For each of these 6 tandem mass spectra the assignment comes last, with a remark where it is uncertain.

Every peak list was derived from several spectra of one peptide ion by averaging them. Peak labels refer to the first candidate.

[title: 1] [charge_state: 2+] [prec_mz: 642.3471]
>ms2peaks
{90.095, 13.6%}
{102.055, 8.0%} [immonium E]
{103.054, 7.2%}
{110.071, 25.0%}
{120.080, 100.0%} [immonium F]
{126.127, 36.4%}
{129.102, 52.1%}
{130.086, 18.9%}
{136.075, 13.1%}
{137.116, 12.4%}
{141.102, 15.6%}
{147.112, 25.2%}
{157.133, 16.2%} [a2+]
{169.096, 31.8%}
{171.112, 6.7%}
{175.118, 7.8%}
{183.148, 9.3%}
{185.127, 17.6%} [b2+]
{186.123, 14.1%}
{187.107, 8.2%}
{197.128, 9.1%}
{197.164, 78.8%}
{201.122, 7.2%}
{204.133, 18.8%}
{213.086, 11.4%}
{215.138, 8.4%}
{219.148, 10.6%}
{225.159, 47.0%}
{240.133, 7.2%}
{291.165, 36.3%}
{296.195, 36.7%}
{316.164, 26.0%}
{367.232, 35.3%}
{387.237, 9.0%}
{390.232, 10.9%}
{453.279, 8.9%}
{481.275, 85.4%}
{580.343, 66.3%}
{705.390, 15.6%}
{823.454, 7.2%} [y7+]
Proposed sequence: ALEFGPIEELR[Label:13C(6)15N(4)]
Estimated confidence: low, 60%
Other possibilities: other, low, 40%

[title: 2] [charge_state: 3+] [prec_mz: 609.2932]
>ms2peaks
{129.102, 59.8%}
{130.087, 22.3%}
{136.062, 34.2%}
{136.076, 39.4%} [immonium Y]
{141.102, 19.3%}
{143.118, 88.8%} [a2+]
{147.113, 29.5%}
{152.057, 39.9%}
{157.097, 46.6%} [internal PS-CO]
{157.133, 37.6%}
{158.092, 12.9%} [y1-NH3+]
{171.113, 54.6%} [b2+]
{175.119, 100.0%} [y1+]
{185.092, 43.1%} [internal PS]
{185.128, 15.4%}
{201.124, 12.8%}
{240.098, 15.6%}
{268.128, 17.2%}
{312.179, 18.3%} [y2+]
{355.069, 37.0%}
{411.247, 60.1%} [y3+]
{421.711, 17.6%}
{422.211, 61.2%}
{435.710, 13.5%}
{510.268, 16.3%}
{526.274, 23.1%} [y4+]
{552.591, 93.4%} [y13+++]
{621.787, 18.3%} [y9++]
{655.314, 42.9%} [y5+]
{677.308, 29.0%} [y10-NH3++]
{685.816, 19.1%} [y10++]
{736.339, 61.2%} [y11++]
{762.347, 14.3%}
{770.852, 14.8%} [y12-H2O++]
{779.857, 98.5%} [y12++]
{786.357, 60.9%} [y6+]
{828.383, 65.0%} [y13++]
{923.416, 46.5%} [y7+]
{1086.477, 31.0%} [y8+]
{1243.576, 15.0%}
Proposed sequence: VAPSTQK[Formyl]YHMEDVHR
Estimated confidence: high, 99%
Modifications: formylation on K7
Protein's organism: Escherichia coli
Residues the ladder does not order: V1-A2

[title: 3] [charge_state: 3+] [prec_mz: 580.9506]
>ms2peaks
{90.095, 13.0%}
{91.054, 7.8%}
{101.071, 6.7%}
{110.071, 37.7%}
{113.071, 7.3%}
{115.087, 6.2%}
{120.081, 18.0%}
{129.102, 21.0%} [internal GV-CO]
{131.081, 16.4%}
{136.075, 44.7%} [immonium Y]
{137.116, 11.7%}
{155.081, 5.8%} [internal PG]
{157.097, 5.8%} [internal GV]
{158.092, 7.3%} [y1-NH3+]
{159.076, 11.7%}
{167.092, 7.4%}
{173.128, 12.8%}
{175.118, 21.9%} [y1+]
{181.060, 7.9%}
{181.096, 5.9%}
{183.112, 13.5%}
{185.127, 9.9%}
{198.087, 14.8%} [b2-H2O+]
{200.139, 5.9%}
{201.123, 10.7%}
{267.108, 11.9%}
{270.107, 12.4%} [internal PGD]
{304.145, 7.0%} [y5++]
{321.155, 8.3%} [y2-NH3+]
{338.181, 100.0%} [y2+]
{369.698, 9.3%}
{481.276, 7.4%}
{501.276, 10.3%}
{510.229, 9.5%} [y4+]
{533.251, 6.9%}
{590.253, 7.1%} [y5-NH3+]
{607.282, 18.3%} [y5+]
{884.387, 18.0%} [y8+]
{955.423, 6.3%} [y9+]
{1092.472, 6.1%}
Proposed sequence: AS[Carbamidomethyl]LGVVMAAGGYPGDYR
Estimated confidence: fairly high, 90%
Modifications: carbamidomethylation on S2
Protein's organism: Escherichia coli
Residues the ladder does not order: A1-A8, G10-Y12, G14-D15

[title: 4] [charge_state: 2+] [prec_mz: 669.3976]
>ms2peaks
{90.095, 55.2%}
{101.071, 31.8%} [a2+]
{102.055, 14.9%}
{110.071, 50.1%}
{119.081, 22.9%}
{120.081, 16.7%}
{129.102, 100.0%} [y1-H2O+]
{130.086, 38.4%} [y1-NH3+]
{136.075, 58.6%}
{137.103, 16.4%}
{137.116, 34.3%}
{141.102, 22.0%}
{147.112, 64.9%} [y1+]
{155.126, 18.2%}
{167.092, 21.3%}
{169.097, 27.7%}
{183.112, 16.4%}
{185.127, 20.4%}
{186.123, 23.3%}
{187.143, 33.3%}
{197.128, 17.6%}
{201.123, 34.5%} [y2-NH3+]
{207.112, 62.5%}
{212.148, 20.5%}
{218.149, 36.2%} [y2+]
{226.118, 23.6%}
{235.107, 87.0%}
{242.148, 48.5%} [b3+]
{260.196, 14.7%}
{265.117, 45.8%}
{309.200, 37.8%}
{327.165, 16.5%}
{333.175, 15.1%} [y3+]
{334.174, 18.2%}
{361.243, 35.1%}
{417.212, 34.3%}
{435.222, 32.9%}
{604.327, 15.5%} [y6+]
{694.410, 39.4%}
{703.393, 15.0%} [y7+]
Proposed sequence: GAIVTGK[Label:13C(6)15N(2)]VTAVDAK
Estimated confidence: fairly high, 90%
Modifications: a heavy SILAC label on K7
Protein's organism: Escherichia coli
Residues the ladder does not order: G1-I3, V4-K7, T9-V11

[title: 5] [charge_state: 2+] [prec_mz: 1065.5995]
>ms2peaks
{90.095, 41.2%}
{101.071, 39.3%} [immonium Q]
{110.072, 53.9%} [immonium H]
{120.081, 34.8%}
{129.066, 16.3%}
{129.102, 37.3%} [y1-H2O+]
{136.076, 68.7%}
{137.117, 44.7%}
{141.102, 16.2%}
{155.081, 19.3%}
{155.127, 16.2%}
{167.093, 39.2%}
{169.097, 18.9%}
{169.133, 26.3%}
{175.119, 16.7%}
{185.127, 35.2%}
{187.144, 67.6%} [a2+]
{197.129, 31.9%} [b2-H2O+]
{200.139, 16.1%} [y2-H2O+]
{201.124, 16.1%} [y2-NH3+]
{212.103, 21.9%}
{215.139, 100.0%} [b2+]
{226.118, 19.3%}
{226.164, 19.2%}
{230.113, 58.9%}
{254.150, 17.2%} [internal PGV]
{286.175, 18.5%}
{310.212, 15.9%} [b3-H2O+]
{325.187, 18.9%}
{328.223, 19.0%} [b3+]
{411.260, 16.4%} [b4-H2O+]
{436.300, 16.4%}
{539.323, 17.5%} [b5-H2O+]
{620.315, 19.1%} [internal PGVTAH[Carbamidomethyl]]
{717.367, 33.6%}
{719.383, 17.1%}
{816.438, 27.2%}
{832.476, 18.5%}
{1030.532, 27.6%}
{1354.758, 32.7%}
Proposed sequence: TLLTQVAPPGVTAH[Carbamidomethyl]VVD[Carbamidomethyl]VAK
Estimated confidence: low, 50%
Other possibilities: TLAGPRGGLILAKGGSEELYK, very low, 5%; other, low, 45%

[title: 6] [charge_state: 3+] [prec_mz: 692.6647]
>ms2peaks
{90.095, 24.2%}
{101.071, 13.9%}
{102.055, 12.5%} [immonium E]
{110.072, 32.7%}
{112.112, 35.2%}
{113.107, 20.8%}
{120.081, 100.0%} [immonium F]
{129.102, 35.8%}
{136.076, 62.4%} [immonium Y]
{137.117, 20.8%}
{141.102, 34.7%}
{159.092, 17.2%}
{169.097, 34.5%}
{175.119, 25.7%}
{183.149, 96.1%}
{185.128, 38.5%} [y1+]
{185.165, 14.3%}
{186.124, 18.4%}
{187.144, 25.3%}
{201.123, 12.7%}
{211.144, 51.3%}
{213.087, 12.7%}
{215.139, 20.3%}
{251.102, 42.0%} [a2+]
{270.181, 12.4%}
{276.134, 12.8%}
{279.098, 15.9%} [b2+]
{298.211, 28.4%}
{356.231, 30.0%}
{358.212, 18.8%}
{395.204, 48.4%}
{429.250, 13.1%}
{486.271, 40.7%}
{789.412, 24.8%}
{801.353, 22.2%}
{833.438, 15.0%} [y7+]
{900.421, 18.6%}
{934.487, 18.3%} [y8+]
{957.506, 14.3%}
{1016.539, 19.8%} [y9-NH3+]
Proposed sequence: DYGVGSDVYSVTSFTELAR[Label:13C(6)15N(4)]
Estimated confidence: low, 60%
Other possibilities: other, low, 40%

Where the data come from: The sample material stems from Escherichia coli. Peptide fragmentation: HCD.